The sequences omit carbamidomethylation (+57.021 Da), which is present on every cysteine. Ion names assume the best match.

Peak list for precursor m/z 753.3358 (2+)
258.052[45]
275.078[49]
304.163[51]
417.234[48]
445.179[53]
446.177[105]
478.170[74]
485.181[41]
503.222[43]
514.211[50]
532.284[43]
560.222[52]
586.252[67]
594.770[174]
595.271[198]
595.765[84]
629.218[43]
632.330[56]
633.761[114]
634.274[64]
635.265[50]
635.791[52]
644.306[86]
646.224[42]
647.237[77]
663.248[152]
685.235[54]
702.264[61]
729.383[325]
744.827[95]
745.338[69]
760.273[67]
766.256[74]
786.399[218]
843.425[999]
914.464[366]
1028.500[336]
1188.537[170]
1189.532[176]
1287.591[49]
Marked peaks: 304.163 -> y2, 417.234 -> y3, 632.330 -> y5, 729.383 -> y6, 786.399 -> y7, 843.425 -> y8, 914.464 -> y9, 1028.500 -> y10, 1188.537 -> y11, 594.770 -> y11++, 1287.591 -> y12, 644.306 -> y12++, 478.170 -> b4, 663.248 -> b6, 586.252 -> y11-NH3++, 635.791 -> y12-NH3++, 646.224 -> b6-NH3, 702.264 -> b7-H2O, 760.273 -> b8-NH3, 744.827 -> precursor-NH3++, 275.078 -> internal-CN, 445.179 -> internal-VCNA, 595.271 -> y11++ isotope, 1189.532 -> y11 isotope
Proposed peptides:
#1 SMVCNAGGPTNLER: near certain
Modified residues: only the fixed ones; Error: -12.7 ppm; Share of listed intensity explained: 80%

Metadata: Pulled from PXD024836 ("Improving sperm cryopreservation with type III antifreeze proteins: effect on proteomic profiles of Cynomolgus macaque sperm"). The study asks how antifreeze protein III (AFP III) protects cynomolgus macaque sperm during cryopreservation. Sperm proteomes of three groups were compared: fresh sperm, sperm frozen-thawed without AFP III, and sperm frozen-thawed with 0.1 µg/ml AFP III. Recorded for this sample: organism: Macaca fascicularis; material: sperm. The protease used was trypsin. Data were collected on timsTOF Pro.